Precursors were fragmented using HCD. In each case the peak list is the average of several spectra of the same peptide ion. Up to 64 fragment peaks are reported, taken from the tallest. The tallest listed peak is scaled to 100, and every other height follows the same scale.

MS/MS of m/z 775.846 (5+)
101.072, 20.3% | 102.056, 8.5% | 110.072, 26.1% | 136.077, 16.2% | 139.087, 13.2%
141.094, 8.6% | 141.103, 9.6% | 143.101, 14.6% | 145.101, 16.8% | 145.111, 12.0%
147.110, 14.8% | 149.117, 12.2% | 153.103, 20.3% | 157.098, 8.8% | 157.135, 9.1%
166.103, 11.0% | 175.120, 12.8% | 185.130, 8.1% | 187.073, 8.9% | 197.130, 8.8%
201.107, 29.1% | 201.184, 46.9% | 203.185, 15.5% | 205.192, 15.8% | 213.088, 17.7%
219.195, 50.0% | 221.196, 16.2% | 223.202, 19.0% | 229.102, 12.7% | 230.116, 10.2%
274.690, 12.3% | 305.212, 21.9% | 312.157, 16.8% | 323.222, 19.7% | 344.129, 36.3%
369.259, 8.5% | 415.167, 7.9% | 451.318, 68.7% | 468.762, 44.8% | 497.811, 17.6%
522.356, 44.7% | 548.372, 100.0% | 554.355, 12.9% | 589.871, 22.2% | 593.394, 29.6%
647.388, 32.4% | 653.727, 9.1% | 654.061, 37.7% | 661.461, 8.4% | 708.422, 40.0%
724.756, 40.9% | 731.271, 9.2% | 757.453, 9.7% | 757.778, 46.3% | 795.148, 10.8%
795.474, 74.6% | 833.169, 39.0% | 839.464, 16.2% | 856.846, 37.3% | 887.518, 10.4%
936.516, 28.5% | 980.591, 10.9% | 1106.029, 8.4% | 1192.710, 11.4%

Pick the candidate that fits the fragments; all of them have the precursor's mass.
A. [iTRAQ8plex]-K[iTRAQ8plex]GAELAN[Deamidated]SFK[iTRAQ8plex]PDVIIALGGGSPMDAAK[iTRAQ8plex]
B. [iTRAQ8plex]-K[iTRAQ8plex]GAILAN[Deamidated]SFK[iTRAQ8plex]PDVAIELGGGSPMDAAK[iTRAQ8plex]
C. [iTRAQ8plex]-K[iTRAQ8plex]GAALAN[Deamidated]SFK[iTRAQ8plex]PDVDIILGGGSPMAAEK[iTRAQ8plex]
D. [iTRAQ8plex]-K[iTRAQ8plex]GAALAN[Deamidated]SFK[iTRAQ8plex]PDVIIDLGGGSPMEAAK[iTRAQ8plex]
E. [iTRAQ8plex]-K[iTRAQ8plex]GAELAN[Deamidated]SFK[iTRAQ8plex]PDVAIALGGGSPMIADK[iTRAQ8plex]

Option A.

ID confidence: very high
Peak labels:
b14+++ 795.474
y1 451.318
b13+++ 757.778
y6++ 468.762
y2 522.356
b12+++ 724.756
y4 708.422
b15+++ 833.169
b10+++ 654.061
b16+++ 856.846
PMD internal 344.129
b7++ 647.388
y3 593.394
PM-CO internal 201.107
y6 936.516
b6++ 589.871
whole tag 305.212
PD internal 213.088
b4++ 497.811
PDV internal 312.157
y5 839.464
b5++ 554.355
PM internal 229.102
b14++ 1192.710
b10++ 980.591
LA-CO internal 157.135
AN[Deamidated] internal 187.073
E immonium 102.056
b1++ 369.259
LA internal 185.130
PMDA internal 415.167